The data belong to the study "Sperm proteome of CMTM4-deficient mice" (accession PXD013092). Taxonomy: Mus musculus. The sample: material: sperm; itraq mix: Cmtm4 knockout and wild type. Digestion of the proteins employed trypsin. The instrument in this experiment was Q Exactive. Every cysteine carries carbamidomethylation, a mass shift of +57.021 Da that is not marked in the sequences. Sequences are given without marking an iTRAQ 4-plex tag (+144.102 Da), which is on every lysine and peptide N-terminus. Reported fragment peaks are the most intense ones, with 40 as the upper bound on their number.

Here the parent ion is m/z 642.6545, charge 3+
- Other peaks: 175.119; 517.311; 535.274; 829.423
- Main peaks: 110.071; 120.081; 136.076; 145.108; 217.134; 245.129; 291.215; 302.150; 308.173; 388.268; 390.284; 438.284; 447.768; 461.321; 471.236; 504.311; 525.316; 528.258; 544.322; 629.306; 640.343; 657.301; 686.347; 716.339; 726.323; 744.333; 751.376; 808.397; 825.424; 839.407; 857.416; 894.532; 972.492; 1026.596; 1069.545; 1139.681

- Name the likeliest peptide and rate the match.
  * YYGESLPFGQDSFK	0.99

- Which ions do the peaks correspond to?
  y1 (291.215); y2 (438.284); y3 (525.316); y4 (640.343); y6 (825.424); y7 (972.492); y8 (1069.545); y8++ (535.274); b1 (308.173); b2 (471.236); b3 (528.258); b4 (657.301); b5 (744.333); b6 (857.416); y5-NH3 (751.376); y6-NH3 (808.397); b5-H2O (726.323); b6-H2O (839.407); a4 (629.306); a5 (716.339); a6 (829.423); internal PF-CO (217.134); internal PF (245.129); internal PFG (302.150); Imm-F (120.081); Imm-Y (136.076); intact tag (145.108)

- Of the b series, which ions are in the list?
  b1, b2, b3, b4, b5 and b6.